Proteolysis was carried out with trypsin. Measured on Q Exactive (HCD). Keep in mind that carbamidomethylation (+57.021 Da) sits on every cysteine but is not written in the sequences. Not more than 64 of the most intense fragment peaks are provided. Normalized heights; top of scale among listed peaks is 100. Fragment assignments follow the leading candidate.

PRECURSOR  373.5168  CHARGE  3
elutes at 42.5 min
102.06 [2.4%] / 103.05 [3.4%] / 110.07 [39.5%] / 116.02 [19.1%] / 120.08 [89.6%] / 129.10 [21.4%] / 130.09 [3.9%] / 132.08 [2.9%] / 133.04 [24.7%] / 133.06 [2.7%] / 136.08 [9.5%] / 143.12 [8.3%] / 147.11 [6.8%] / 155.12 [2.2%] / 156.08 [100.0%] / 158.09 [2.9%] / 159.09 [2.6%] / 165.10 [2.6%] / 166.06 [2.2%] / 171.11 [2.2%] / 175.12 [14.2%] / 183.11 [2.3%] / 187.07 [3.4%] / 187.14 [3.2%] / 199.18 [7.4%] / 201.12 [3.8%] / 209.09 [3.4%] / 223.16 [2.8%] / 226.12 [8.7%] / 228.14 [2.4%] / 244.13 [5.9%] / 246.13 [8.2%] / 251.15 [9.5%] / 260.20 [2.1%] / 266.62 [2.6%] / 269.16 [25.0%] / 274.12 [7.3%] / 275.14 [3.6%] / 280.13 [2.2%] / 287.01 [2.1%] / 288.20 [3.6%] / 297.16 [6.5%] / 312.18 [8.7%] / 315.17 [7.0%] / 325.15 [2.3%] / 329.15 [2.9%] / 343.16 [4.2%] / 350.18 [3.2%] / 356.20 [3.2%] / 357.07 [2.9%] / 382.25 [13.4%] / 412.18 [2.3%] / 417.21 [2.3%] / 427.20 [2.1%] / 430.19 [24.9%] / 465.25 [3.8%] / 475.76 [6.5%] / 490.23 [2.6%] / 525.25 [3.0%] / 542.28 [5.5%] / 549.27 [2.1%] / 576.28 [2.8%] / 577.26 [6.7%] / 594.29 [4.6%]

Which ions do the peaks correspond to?
110.07 → Imm-H
120.08 → Imm-F
133.04 → Imm-C(cam)
156.08 → y(1)
187.07 → int(AD)
226.12 → b(2)-H2O
244.13 → b(2)
246.13 → int(CI-CO)
251.15 → y(2)-H2O
269.16 → y(2)
274.12 → int(CI)
280.13 → b(5)-H2O++
297.16 → b(3)-H2O
315.17 → b(3)
382.25 → y(3)
412.18 → b(4)-H2O
430.19 → b(4)
542.28 → y(4)
549.27 → a(5)
577.26 → b(5)

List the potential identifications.
DKADFCIIH (0.99)

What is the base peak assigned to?
m/z 156.08 is y(1): the last residue (H), charge 1+.